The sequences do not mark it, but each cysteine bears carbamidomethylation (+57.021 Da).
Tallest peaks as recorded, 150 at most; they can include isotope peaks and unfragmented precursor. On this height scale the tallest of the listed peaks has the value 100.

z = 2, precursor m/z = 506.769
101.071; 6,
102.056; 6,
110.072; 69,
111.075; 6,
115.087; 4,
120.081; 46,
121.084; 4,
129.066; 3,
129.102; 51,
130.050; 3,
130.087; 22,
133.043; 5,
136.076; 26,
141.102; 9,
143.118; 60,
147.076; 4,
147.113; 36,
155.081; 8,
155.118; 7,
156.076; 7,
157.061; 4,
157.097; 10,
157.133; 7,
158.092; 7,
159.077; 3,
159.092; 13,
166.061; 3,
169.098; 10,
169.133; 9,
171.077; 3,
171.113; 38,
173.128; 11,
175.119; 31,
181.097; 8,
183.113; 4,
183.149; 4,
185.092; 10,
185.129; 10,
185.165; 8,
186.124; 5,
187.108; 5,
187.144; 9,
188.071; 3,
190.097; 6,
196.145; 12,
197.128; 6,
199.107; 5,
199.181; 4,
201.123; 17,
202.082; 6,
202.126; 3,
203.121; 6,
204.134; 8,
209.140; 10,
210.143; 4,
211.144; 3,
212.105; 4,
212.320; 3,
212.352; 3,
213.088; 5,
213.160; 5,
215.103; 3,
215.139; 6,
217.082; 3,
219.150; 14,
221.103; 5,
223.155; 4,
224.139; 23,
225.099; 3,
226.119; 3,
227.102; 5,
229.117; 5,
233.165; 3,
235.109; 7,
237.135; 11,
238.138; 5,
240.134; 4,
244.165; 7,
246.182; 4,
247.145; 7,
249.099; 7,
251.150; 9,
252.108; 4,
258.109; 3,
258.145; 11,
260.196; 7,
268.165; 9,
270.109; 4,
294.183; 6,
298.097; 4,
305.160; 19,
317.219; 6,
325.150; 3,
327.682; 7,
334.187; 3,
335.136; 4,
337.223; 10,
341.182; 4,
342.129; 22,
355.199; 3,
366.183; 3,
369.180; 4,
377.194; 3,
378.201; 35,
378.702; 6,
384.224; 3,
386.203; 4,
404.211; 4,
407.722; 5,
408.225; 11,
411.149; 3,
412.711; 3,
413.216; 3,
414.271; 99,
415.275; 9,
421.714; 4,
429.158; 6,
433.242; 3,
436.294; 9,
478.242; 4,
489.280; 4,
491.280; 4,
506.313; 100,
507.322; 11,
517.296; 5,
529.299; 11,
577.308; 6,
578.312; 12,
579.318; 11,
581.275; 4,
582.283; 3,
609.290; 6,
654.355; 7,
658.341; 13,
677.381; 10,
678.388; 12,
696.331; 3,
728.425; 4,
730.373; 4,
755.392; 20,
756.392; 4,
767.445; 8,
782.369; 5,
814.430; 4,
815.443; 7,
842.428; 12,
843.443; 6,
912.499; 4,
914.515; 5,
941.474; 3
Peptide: GLSPEDPGLK [confident, 99%]
PTMs: none | Formula: C44H73N11O16 | Calculated monoisotopic mass: 1011.5237 Da | Intensity explained: 33% | Bond coverage: 8 of 9 | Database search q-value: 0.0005 | Protein's organism: Saccharomyces cerevisiae | Neutral mass: 1011.523 Da | Termini: one end was not made by the enzyme | Residues whose order the peaks leave open: G1-L2
Fragment matches:
102.056: immonium E
129.102: y1-H2O+
130.087: y1-NH3+
143.118: a2+
147.113: y1+
171.113: b2+
240.134: b3-H2O+
258.145: b3+
260.196: y2+
268.165: int. PGL
270.109: int. DPG
317.219: y3+
342.129: int. PED
355.199: b4+
378.201: y7++
378.702: y7++ 13C
412.711: y8-H2O++
413.216: y8-H2O++ 13C
414.271: y4+
415.275: y4+ 13C
421.714: y8++
529.299: y5+
609.290: int. PEDPGL
658.341: y6+
755.392: y7+
756.392: y7+ 13C
842.428: y8+

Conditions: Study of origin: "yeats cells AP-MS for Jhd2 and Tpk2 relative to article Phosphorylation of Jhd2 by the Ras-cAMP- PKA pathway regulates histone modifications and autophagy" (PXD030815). The biological source of the sample is Saccharomyces cerevisiae. Sample details: material: affinity-purified protein complexes from cell lysate; medium: YPD rich medium; time: grown to OD600 1.0; extract: anti-FLAG or IgG bead affinity purification, on-bead trypsin digest. Protease for the digest: trypsin. These are HCD spectra acquired on Q Exactive HF.